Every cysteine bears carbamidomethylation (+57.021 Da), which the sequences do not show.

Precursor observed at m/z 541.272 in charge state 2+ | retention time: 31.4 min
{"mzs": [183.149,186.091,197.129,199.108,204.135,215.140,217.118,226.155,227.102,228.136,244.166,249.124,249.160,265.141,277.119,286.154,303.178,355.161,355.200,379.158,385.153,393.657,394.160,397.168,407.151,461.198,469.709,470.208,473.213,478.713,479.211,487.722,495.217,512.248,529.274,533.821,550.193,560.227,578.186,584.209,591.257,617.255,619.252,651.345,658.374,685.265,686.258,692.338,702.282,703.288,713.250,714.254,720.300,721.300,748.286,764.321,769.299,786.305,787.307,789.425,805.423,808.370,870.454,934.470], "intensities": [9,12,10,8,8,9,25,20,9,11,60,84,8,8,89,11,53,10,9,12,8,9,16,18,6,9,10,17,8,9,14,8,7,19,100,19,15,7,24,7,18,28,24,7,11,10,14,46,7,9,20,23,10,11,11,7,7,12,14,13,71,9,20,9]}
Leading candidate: FELYPEQR
Posterior probability: 99%
Molecular formula: C50H72N12O15
Matched intensity: 43%
Backbone bonds with an ion: 5 of 7
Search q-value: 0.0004
Precursor neutral mass: 1080.529 Da
Specificity: one end was not made by the enzyme
Order not shown by the fragments: P5-E6, Q7-R8
Annotated peaks: {"y2": 303.178, "y4": 529.274, "y4++": 265.141, "y5": 692.338, "y6": 805.423, "y7": 934.470, "b2": 277.119, "y2-NH3": 286.154, "y4-NH3": 512.248, "a2": 249.124, "internal-PE-CO": 199.108, "internal-PE": 227.102, "internal-PEQ": 355.161}

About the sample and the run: Experimental condition: organism: Escherichia coli prey with Bdellovibrio bacteriovorus predator; strain: B. bacteriovorus HD100 Δbd0875 on E. coli S17-1; material: empty bdelloplasts enriched by Percoll gradient; genotype: predator deletion of bd0875 (MIDAS adhesin). Digestion of the proteins employed trypsin. Fragmentation was carried out by HCD, with Q Exactive as the instrument.